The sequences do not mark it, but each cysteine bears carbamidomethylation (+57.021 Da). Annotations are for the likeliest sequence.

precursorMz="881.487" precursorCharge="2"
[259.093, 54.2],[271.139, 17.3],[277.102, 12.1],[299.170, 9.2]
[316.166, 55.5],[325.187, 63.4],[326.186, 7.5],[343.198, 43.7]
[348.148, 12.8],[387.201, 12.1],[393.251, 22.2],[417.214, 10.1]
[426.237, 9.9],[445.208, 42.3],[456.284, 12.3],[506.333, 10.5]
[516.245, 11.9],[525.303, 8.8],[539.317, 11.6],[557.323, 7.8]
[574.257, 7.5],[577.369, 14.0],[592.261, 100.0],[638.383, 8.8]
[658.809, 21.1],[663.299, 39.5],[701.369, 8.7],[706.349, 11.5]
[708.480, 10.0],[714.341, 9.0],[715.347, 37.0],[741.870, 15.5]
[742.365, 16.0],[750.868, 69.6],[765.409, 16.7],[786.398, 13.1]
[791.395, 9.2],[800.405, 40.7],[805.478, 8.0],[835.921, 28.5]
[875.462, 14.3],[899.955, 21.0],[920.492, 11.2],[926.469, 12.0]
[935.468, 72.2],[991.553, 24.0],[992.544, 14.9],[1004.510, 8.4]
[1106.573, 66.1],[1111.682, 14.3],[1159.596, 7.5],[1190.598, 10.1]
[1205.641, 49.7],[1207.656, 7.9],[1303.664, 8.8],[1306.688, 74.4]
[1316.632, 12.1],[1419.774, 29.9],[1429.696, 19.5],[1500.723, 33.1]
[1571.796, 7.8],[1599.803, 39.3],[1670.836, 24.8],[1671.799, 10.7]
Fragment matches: 325.187 is b3-H2O, 343.198 is b3, 393.251 is y3, 456.284 is b4, 506.333 is y4, 539.317 is b5-H2O, 557.323 is b5, 577.369 is y5, 638.383 is b6-H2O, 765.409 is y14-H2O^2+, 805.478 is y7, 991.553 is y9, 1106.573 is y10, 1205.641 is y11, 1306.688 is y12, 1419.774 is y13
Putative IDs:
  LTQLTVDADEVALFVK, probability 99%
Mods: none
Cleavages seen: 9 of 15
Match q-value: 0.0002
Protein's organism: Myxococcus xanthus
Precursor neutral mass: 1760.959 Da
Peptide ends: one end was not made by the enzyme
Residues whose order the peaks leave open: L1-Q3, A8-D9, E10-V11, F14-K16

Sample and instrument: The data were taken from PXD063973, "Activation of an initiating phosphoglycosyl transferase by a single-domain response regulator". Origin (species): Myxococcus xanthus DK 1622. Recorded for this sample: strain: DK1622 background; material: cells. Enzyme: trypsin. The instrument was Orbitrap Exploris 480, and the fragmentation method was HCD.